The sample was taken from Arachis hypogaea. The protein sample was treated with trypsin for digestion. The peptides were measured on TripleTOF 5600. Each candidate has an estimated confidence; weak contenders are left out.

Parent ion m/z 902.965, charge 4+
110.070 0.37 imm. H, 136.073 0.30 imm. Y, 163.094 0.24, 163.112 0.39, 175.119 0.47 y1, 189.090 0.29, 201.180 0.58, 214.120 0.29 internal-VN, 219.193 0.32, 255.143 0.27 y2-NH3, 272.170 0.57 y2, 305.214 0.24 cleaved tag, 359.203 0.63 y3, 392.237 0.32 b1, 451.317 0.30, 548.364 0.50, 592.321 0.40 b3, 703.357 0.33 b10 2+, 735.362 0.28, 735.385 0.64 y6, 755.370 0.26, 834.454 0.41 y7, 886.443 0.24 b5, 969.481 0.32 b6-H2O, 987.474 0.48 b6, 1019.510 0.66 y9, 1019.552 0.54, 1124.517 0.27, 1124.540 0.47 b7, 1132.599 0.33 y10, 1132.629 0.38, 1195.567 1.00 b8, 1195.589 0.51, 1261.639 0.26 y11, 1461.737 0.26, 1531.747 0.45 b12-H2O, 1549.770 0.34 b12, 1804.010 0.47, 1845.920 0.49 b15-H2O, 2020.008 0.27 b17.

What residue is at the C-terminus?
Arginine, symbol R.

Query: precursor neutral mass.
It comes to 3607.831 Da, via (m/z − 1.00728) × 4.

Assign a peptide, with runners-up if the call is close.
(itraq8)-SAEYMTHAPLGSLNSVGGVATEINAVNYVSPR
Conf.: 99%
Runners-up: nothing close